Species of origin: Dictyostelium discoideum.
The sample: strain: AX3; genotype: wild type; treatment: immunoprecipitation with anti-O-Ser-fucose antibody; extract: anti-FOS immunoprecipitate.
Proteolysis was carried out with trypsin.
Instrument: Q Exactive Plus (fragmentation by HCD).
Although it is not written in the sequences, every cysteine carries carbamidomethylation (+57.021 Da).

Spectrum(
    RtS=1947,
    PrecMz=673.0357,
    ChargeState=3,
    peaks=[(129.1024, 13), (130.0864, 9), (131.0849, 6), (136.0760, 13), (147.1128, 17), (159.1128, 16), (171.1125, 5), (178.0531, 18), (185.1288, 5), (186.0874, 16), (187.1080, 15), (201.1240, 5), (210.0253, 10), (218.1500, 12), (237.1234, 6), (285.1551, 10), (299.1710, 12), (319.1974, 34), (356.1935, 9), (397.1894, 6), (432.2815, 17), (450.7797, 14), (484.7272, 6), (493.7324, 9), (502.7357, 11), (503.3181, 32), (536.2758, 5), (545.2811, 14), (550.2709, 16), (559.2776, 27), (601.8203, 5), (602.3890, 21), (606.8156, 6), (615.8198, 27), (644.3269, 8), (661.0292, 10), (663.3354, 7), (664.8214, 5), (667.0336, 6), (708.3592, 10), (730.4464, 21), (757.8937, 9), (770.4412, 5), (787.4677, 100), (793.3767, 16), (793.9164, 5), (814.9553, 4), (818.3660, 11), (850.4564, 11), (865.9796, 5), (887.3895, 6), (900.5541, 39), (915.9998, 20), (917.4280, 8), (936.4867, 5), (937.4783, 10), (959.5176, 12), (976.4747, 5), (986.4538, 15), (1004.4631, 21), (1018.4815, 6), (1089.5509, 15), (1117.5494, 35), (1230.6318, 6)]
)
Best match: VSTTDRQESIIGQVAITAK
Conf.: high, 99%
PTMs: none
Theoretical neutral mass: 2016.0851 Da
Precursor error: +0.1 ppm
Protein match: cAMP-inducible prespore protein D7 (D7, P54682)
Position in protein: 177-195
Organism: Dictyostelium discoideum
Neutral mass: 2016.085 Da
Order not shown by the fragments: D5-E8
Explained peaks:
y8	787.4677
y9	900.5541
b10	1117.5494
y3	319.1974
y5	503.3181
b11 2+	615.8198
b10 2+	559.2776
y7	730.4464
b9	1004.4631
y6	602.3890
y17 2+	915.9998
y4	432.2815
y1	147.1128
b10-H2O 2+	550.2709
GQ internal	186.0874
a2	159.1128
a10	1089.5509
b2	187.1080
b9-H2O	986.4538
y9 2+	450.7797
y1-H2O	129.1024
IGQ internal	299.1710
y2	218.1500
y18 2+	959.5176
b9 2+	502.7357
b13 2+	708.3592
GQV internal	285.1551
b9-H2O 2+	493.7324
b14 2+	757.8937
y1-NH3	130.0864
GQVA internal	356.1935
b12 2+	644.3269
b8	917.4280
b11-H2O 2+	606.8156
b11	1230.6318
precursor-H2O 3+	667.0336
y2-NH3	201.1240
a9	976.4747
y8-NH3	770.4412
IG internal	171.1125
AI internal	185.1288
y15 2+	814.9553